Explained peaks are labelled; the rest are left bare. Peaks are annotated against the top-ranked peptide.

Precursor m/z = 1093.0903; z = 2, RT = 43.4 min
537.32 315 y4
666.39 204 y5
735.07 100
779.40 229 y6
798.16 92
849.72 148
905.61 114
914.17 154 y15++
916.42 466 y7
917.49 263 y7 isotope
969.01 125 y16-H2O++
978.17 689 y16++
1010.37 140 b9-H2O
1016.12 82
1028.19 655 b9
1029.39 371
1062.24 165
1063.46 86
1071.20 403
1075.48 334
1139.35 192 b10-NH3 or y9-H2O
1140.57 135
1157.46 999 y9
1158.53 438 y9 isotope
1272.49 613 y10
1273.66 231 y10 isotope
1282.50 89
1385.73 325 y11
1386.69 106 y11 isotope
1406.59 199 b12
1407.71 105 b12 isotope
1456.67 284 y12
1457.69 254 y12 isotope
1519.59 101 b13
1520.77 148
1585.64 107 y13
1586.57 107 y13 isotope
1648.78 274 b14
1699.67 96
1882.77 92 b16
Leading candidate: TEKQLEAIDQLHLEYAKR
Confidence: 0.99
PTMs: none; Molecular formula: C96H157N27O31; Calculated mass: 2184.1539 Da; Precursor error: +5.6 ppm; Matched intensity: 76%; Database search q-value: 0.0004; Protein match: Alpha-actinin-4 (ACTN4, O43707); Location: 519-536; Precursor neutral mass: 2184.166 Da; Stretches of unproven order: T1-E2, Q4-L5, Q10-L11, Y15-A16, K17-R18

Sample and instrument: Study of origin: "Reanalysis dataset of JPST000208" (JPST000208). The sample was obtained from Homo sapiens. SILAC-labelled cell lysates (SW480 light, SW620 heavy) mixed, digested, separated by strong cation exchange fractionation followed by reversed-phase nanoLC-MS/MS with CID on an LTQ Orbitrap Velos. Sample conditions: material: cultured cells; health: colorectal cancer; mixed cell lines: SW480 (non-metastatic) and SW620 (metastatic). The protease used was trypsin. Measured on LTQ Orbitrap Velos. Fragment masses are of low resolution, good to about 0.5 m/z.